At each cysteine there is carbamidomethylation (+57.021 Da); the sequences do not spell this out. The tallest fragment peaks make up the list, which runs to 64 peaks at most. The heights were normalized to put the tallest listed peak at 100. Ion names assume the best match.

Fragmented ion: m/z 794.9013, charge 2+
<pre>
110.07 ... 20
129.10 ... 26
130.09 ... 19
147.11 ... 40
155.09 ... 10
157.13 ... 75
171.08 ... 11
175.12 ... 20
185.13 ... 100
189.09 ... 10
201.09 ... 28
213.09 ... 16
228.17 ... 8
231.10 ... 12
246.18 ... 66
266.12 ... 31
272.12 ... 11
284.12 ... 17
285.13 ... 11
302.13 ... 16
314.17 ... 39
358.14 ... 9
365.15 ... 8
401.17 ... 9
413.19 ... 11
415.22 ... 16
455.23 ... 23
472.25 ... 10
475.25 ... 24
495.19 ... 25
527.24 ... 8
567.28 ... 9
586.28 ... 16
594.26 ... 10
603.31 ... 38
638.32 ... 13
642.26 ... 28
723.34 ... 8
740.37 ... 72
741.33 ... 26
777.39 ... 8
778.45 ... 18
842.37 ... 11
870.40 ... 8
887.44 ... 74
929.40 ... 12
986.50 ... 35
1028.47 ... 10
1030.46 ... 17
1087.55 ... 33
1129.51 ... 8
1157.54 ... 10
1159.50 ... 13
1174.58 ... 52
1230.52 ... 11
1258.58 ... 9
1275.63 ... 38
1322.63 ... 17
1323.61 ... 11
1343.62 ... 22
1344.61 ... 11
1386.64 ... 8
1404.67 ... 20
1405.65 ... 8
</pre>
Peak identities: 147.11: y1 +K | 246.18: y2 +V | 475.25: y4 +ND | 740.37: y6 +HQ | 887.44: y7 +F | 1087.55: y9 +TV | 1174.58: y10 +S | 1275.63: y11 +T | 638.32: y11++ | 1404.67: y12 +E | 185.13: b2 +LA | 314.17: b3 +E | 415.22: b4 +T | 1343.62: b12 | 129.10: y1-H2O | 130.09: y1-NH3 | 228.17: y2-H2O | 586.28: y5-NH3 | 723.34: y6-NH3 | 870.40: y7-NH3 | 157.13: a2 | 171.08: internal TS-H2O | 189.09: internal TS | 201.09: internal AE | 213.09: internal ET-H2O | 231.10: internal ET | 266.12: internal HQ | 284.12: internal AET-H2O | 285.13: internal FH | 302.13: internal AET | 358.14: internal QND | 413.19: internal FHQ | 495.19: internal HQND | 527.24: internal FHQN | 110.07: Imm-H
Likeliest peptide: LAETSTVFHQNDVK 0.99
Precursor error: -0.8 ppm | Matched intensity: 70% | Backbone bonds with an ion: 9 of 13 | Protein match: Transmembrane protein 70, mitochondrial (TMEM70, Q9BUB7) | Location: 188-201 | Precursor neutral mass: 1587.788 Da | Residues the ladder does not order: L1-A2, T6-V7, H9-Q10, N11-D12

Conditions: The sample comes from Homo sapiens. Recorded for this sample: clinical group: histologically normal; time: adult; material: retina; extract: basic reversed-phase peptide fractionation; method: basic reversed-phase fractionation, LTQ Orbitrap Elite; fraction: 06. Fragmentation | HCD.